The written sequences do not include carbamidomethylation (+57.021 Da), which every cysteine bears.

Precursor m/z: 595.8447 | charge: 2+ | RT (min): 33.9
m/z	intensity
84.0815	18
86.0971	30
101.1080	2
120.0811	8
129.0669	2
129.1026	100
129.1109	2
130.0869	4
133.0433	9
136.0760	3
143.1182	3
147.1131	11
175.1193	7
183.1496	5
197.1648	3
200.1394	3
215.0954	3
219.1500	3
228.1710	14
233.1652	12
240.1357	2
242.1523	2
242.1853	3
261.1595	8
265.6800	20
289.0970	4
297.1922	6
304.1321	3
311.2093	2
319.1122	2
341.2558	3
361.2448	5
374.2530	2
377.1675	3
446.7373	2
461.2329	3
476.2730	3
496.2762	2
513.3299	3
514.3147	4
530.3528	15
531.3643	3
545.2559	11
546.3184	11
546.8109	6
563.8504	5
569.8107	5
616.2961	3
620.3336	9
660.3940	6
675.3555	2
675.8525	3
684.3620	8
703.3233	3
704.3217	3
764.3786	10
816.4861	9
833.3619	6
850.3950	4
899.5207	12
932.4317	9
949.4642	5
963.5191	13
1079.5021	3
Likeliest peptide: VKM(+15.99)GVLADTLK
ID confidence: 0.99
Mods: oxidation on M3; Elemental formula: C52H95N13O16S; Precursor mass error: +0.7 ppm; Intensity explained: 49%; Bonds covered: 6 of 10; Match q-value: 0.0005; Cleavage: one end was not made by the enzyme
Ions assigned:
  129.1026 y1-H2O
  86.0971 immonium L/I
  84.0815 immonium K-NH3
  228.1710 b2
  963.5191 y9
  899.5207 y9-CH4SO
  147.1131 y1
  816.4861 y8
  660.3940 y6
  361.2448 y3
  563.8504 prec-CH4SO^2+
  130.0869 y1-NH3
  304.1321 int M(+15.99)GV
  476.2730 y4
  242.1853 y2-H2O
  311.2093 b3-CH4SO
  101.1080 immonium K

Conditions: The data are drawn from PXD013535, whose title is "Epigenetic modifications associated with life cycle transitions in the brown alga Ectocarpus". The origin of the sample is Ectocarpus siliculosus. Experimental condition: strain: Ec32; material: histones from isolated nuclei; extract: acid-extracted histones, SDS-PAGE gel band, protease digest. Proteins were cut into peptides with trypsin. Fragmentation was carried out by HCD, with Q Exactive HF-X as the instrument.